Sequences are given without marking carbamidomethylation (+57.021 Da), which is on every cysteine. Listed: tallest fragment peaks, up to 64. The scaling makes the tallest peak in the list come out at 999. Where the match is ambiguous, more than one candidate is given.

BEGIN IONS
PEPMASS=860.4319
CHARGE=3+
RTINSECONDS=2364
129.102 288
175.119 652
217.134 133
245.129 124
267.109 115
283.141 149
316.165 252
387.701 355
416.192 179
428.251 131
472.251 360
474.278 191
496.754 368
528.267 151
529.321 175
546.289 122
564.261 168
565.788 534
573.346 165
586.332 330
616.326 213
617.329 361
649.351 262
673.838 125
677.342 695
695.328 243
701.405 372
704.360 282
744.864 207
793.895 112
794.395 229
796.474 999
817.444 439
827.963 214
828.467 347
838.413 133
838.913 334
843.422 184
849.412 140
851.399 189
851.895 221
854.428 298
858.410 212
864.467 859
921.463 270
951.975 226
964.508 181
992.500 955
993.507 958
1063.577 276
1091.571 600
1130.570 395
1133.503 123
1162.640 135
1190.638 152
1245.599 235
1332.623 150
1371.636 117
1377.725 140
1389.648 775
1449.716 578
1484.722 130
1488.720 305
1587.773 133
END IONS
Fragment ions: y(1) at 175.119 | y(4) at 474.278 | y(5) at 573.346 | y(6) at 701.405 | y(7) at 864.467 | y(8) at 993.507 | y(9) at 1130.570 | y(9)++ at 565.788 | y(10) at 1245.599 | y(11) at 1332.623 | y(12) at 1389.648 | y(12)++ at 695.328 | y(13) at 1488.720 | y(13)++ at 744.864 | y(14) at 1587.773 | y(14)++ at 794.395 | y(17)++ at 951.975 | b(4) at 564.261 | b(5) at 677.342 | b(6)++ at 387.701 | b(7) at 921.463 | b(8) at 992.500 | b(8)++ at 496.754 | b(9) at 1091.571 | b(9)++ at 546.289 | b(10) at 1190.638 | b(13) at 1449.716 | b(14)++ at 793.895 | b(15)++ at 858.410 | y(12)-H2O at 1371.636 | b(3)-NH3 at 416.192 | b(15)-H2O++ at 849.412 | a(5) at 649.351 | a(8) at 964.508 | a(9) at 1063.577 | a(10) at 1162.640 | p-H2O+++ at 854.428 | int(PF-CO) at 217.134 | int(PF) at 245.129 | int(HE) at 267.109 | int(PFA) at 316.165
Likeliest peptide: FREMIPFAVVGSDHEYQVNGKR
Probability correct: 99%
Mods: none; Molecular formula: C115H175N33O33S; Cleavages seen: 16 of 21; Protein: Septin-9 (SEPTIN9, Q9UHD8); Position in protein: 491-512; Order taken from the database: F1-M4, N19-K21

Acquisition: The sample under study is from Homo sapiens. Conditions of this sample: clinical group: histologically normal; time: fetal; material: testis; extract: basic reversed-phase peptide fractionation; method: basic reversed-phase fractionation, LTQ Orbitrap Elite; fraction: 02. The proteins had been digested by trypsin. Fragmentation: HCD.